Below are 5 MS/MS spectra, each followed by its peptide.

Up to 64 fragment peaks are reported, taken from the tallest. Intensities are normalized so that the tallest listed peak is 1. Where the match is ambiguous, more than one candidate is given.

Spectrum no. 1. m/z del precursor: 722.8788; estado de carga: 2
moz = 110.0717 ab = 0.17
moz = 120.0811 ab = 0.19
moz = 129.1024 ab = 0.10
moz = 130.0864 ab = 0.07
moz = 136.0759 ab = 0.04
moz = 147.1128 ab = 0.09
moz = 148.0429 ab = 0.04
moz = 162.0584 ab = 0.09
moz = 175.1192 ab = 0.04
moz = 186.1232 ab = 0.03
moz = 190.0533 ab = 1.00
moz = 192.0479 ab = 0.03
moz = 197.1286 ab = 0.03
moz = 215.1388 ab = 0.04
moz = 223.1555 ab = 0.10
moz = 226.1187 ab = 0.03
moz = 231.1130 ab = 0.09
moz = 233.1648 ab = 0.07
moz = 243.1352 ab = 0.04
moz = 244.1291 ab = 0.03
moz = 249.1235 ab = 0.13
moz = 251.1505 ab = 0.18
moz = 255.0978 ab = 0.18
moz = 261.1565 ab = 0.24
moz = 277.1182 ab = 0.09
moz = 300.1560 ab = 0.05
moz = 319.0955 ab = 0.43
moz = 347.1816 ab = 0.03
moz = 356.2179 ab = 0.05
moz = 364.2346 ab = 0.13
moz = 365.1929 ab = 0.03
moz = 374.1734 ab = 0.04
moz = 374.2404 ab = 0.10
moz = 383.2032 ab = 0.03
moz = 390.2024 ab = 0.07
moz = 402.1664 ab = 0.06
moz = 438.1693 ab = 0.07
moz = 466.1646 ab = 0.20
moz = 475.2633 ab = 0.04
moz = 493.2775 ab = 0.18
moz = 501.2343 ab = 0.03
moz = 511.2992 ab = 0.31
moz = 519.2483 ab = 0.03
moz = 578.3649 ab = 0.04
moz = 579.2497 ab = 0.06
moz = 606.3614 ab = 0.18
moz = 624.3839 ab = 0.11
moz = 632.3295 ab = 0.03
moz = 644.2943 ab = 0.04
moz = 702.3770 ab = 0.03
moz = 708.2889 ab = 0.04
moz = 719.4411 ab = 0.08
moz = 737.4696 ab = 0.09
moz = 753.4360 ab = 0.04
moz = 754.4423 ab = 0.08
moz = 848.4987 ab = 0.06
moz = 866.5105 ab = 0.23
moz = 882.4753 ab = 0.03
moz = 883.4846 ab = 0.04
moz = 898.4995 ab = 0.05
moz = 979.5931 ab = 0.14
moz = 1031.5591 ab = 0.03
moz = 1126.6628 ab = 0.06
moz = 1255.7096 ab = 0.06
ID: (+42.01)-M(+15.99)EFIELIHINK
How sure: near certain
Alternatives: none
Peaks accounted for: 110.0717 -> immonium H, 120.0811 -> immonium F, 129.1024 -> y1-18, 130.0864 -> y1-17, 147.1128 -> y1, 162.0584 -> a1, 190.0533 -> b1, 215.1388 -> int. IE-28, 223.1555 -> int. IH-28, 243.1352 -> int. IE, 244.1291 -> y2-17, 249.1235 -> int. EF-28, 251.1505 -> int. IH, 255.0978 -> b2-64, 261.1565 -> y2, 277.1182 -> int. EF, 319.0955 -> b2, 356.2179 -> int. IEL, 364.2346 -> int. LIH, 365.1929 -> int. HIN, 374.2404 -> y3, 390.2024 -> int. EFI, 402.1664 -> b3-64, 438.1693 -> a3, 466.1646 -> b3, 493.2775 -> int. ELIH, 511.2992 -> y4, 519.2483 -> int. EFIE, 579.2497 -> b4, 624.3839 -> y5, 644.2943 -> b5-64, 708.2889 -> b5, 737.4696 -> y6, 848.4987 -> y7-18, 866.5105 -> y7, 979.5931 -> y8, 1126.6628 -> y9, 1255.7096 -> y10

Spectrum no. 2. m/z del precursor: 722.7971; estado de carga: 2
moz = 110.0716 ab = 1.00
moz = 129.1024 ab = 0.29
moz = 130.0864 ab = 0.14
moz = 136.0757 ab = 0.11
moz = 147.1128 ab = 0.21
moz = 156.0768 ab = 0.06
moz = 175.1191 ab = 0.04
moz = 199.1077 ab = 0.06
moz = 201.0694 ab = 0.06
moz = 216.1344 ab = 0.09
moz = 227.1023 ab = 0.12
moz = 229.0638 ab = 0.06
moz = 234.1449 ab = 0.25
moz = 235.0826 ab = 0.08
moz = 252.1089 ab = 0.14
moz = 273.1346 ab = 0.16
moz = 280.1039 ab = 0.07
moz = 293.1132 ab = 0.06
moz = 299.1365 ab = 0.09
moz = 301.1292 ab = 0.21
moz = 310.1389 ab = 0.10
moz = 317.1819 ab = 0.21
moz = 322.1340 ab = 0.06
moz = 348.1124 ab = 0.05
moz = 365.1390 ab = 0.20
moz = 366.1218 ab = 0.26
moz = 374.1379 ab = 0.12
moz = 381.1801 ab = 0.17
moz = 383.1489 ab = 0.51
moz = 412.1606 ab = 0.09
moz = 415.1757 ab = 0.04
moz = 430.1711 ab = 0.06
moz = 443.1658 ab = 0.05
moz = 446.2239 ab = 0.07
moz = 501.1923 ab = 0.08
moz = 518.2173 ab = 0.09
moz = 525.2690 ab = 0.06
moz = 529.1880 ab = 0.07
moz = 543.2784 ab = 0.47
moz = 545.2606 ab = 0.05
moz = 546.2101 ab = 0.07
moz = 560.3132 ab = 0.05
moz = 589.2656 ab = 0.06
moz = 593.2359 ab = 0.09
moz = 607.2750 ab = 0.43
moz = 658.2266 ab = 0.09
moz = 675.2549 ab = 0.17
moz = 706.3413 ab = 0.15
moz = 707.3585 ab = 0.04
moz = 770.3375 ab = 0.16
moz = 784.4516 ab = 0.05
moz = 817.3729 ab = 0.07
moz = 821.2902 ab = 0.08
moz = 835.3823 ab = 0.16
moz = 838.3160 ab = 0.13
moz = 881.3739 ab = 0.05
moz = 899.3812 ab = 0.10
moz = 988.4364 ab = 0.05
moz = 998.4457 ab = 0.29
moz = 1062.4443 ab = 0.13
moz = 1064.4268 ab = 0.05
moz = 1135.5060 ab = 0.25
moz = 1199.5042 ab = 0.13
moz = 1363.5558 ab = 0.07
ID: MNHYEYPEM(+15.99)SK
How sure: near certain
Alternatives: none
Peaks accounted for: 110.0716 -> immonium H, 129.1024 -> y1-18, 130.0864 -> y1-17, 136.0757 -> immonium Y, 147.1128 -> y1, 199.1077 -> int. PE-28, 216.1344 -> y2-18, 227.1023 -> int. PE, 229.0638 -> b2-17, 234.1449 -> y2, 252.1089 -> int. NH, 273.1346 -> int. HY-28, 293.1132 -> int. YE, 301.1292 -> int. HY, 317.1819 -> y3-64, 365.1390 -> b3-18, 366.1218 -> b3-17, 374.1379 -> int. PEM(+15.99), 381.1801 -> y3, 383.1489 -> b3, 412.1606 -> int. HYE-18, 415.1757 -> int. NHY, 430.1711 -> int. HYE, 446.2239 -> y4-64, 518.2173 -> a4, 529.1880 -> b4-17, 543.2784 -> y5-64, 546.2101 -> b4, 589.2656 -> y5-18, 593.2359 -> int. HYEY, 607.2750 -> y5, 658.2266 -> b5-17, 675.2549 -> b5, 706.3413 -> y6-64, 770.3375 -> y6, 821.2902 -> b6-17, 835.3823 -> y7-64, 838.3160 -> b6, 881.3739 -> y7-18, 899.3812 -> y7, 998.4457 -> y8-64, 1062.4443 -> y8, 1135.5060 -> y9-64, 1199.5042 -> y9

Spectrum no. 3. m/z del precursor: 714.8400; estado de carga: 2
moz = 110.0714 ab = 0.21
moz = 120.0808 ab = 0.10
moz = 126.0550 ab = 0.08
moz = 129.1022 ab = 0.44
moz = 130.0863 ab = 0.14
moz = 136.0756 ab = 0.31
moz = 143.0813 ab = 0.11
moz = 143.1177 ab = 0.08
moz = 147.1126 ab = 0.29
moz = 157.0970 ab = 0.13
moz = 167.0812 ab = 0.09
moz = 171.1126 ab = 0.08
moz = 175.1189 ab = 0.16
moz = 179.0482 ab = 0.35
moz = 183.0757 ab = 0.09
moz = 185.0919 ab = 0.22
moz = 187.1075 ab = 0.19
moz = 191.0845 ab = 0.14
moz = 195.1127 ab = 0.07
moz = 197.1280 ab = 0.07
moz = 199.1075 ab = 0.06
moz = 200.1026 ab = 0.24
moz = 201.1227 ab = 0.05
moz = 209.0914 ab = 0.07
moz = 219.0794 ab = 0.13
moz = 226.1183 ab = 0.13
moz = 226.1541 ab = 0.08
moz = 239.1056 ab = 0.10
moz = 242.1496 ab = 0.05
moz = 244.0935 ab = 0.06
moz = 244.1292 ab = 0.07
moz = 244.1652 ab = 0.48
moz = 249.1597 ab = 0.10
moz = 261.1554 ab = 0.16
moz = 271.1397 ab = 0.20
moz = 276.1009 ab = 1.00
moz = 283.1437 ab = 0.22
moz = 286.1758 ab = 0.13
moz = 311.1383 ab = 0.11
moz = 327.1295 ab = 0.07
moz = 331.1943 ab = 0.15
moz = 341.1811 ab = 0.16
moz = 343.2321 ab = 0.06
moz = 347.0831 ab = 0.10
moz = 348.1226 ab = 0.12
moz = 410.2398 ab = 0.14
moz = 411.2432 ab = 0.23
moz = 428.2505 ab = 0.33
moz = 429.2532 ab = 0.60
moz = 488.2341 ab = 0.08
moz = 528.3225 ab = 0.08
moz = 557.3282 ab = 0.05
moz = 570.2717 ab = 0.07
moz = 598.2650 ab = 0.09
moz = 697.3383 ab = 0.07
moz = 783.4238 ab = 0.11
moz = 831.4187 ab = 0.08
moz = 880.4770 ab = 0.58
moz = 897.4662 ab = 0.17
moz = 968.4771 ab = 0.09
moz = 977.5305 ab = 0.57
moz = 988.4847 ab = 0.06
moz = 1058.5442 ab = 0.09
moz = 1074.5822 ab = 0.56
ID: SMELHVENLDNK
How sure: very likely
Alternatives: none
Peaks accounted for: 110.0714 -> immonium H, 129.1022 -> y1-18, 130.0863 -> y1-17, 147.1126 -> y1, 191.0845 -> a2, 219.0794 -> b2, 244.1292 -> y2-17, 261.1554 -> y2, 348.1226 -> b3, 570.2717 -> a5, 598.2650 -> b5, 697.3383 -> b6, 831.4187 -> y7, 968.4771 -> y8

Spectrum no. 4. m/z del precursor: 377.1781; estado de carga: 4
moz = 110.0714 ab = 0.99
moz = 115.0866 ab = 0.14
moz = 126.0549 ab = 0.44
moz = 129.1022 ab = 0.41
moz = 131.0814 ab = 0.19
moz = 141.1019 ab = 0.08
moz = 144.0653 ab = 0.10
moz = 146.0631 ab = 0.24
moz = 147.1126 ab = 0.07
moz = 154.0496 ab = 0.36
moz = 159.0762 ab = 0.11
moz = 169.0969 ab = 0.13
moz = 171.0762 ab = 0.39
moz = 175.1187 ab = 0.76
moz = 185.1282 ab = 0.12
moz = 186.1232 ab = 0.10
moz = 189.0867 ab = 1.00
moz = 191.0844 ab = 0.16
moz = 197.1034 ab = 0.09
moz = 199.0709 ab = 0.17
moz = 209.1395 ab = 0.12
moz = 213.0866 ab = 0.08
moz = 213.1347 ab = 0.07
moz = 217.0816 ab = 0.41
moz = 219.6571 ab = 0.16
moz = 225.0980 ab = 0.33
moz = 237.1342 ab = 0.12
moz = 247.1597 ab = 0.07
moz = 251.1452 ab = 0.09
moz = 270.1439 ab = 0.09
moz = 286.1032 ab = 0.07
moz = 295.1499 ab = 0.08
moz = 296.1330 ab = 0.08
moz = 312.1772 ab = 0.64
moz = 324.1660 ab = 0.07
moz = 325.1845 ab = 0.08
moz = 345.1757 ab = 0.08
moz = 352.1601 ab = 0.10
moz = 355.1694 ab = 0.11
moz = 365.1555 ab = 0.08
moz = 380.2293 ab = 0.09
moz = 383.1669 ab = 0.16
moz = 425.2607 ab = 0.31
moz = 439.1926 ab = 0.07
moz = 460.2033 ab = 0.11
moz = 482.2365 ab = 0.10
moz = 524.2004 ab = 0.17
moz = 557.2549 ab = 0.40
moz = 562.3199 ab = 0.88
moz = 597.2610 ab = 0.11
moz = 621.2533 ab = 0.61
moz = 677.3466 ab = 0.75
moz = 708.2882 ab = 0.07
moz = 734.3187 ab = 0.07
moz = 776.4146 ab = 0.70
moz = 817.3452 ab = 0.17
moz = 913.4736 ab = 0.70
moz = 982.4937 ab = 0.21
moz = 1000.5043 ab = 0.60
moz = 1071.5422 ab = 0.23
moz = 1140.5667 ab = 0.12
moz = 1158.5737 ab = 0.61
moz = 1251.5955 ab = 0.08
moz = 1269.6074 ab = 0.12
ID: MSESASHVDHIHR
How sure: near certain
Alternatives: none
Peaks accounted for: 110.0714 -> immonium H, 131.0814 -> int. SA-28, 159.0762 -> int. SA, 175.1187 -> y1, 189.0867 -> int. SE-28, 191.0844 -> a2, 197.1034 -> int. SH-28, 199.0709 -> int. SE-18, 209.1395 -> int. HV-28, 213.1347 -> y3^2, 217.0816 -> int. SE, 225.0980 -> int. SH, 237.1342 -> int. HV, 295.1499 -> y2-17, 296.1330 -> int. ASH, 312.1772 -> y2, 324.1660 -> int. SHV, 352.1601 -> int. HVD, 383.1669 -> int. SASH, 425.2607 -> y3, 439.1926 -> int. SHVD, 562.3199 -> y4, 677.3466 -> y5, 776.4146 -> y6, 913.4736 -> y7, 982.4937 -> y8-18, 1000.5043 -> y8, 1071.5422 -> y9, 1140.5667 -> y10-18, 1158.5737 -> y10, 1269.6074 -> y11-18

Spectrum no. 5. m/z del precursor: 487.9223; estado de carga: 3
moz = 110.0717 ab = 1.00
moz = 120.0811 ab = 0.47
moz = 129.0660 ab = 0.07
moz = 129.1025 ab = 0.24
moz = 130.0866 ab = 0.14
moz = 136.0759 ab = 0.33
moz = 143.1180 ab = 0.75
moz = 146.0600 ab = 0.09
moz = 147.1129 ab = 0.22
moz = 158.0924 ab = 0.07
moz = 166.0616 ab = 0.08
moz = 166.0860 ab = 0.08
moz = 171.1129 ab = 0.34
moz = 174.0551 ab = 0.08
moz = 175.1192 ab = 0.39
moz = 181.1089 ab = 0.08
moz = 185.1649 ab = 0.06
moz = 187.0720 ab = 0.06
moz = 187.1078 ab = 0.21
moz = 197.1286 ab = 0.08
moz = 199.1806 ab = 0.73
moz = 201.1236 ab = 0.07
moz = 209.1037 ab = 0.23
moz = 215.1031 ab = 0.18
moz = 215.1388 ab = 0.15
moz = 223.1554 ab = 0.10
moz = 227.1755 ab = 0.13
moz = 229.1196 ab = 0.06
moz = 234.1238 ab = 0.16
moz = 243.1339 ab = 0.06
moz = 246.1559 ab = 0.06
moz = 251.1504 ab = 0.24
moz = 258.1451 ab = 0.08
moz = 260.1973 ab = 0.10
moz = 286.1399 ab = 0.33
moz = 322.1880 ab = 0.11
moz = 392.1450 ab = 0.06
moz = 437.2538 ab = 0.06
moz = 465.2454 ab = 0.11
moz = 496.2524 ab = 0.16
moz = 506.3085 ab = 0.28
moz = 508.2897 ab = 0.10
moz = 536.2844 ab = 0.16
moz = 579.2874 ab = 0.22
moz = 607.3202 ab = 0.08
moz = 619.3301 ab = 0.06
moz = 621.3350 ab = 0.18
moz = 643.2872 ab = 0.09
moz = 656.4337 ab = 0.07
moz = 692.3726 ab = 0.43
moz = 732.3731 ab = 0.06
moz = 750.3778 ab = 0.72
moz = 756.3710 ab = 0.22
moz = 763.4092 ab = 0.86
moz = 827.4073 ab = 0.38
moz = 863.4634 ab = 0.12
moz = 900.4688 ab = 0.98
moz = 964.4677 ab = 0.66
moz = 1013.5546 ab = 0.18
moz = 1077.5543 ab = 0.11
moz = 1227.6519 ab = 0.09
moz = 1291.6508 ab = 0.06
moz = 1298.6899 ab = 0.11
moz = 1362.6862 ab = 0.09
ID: VADVLHALM(+15.99)SAYR
How sure: near certain
Alternatives: none
Peaks accounted for: 110.0717 -> immonium H, 136.0759 -> immonium Y, 143.1180 -> a2, 158.0924 -> y1-17, 171.1129 -> b2, 175.1192 -> y1, 258.1451 -> a3, 286.1399 -> b3, 322.1880 -> int. LHA, 465.2454 -> int. DVLH, 496.2524 -> y4, 579.2874 -> y5-64, 643.2872 -> y5, 692.3726 -> y6-64, 756.3710 -> y6, 763.4092 -> y7-64, 827.4073 -> y7, 900.4688 -> y8-64, 964.4677 -> y8, 1013.5546 -> y9-64, 1077.5543 -> y9, 1227.6519 -> y11-64, 1291.6508 -> y11, 1298.6899 -> y12-64, 1362.6862 -> y12

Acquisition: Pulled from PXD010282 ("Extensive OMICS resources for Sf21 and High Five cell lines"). Organisms in this study: Spodoptera frugiperda and Trichoplusia ni. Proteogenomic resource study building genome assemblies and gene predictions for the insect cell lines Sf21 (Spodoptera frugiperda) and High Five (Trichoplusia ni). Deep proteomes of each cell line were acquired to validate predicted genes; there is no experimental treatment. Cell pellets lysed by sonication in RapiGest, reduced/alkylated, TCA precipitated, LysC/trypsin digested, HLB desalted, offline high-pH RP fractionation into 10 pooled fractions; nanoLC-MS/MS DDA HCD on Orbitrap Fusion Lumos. Protein digestion was performed with trypsin. Fragment m/z values are singly charged equivalents where a charge could be assigned, and as recorded otherwise.